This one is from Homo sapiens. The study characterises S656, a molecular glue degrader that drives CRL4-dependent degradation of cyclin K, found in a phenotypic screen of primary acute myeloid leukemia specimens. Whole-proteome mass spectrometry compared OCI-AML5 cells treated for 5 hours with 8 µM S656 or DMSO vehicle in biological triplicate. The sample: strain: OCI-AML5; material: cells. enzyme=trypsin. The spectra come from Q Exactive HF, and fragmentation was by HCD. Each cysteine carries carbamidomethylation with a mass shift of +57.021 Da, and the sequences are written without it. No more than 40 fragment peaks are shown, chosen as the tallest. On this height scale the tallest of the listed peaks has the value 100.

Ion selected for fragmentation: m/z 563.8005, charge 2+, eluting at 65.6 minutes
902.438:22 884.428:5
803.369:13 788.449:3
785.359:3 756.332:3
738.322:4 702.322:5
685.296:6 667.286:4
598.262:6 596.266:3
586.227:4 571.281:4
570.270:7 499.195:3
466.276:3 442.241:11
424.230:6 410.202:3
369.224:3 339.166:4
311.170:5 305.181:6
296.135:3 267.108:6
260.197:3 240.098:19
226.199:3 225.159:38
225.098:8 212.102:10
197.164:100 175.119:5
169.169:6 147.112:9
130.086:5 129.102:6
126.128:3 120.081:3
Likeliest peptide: [+26.0157]-VVVTMEHSAK
Estimated probability: 85%
Other candidates: another sequence or form (confidence 15%)
Theoretical neutral mass: 1125.5852 Da | Share of listed intensity explained: 72% | Bond coverage: 7 of 9 | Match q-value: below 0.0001 | Protein: Succinyl-CoA:3-ketoacid coenzyme A transferase 1, mitochondrial (OXCT1, P55809) | Organism: Homo sapiens | Neutral mass: 1125.586 Da
Ions assigned:
y(1) 147.11
y(3) 305.18
y(4) 442.24
y(5) 571.28
y(6) 702.32
y(7) 803.37
y(8) 902.44
b(2) 225.16
y(1)-H2O 129.10
y(1)-NH3 130.09
y(4)-H2O 424.23
y(6)-NH3 685.30
y(7)-H2O 785.36
y(8)-H2O 884.43
a(2) 197.16
int(HS) 225.10
int(EH) 267.11
int(HSA) 296.14
int(TMEH) 499.20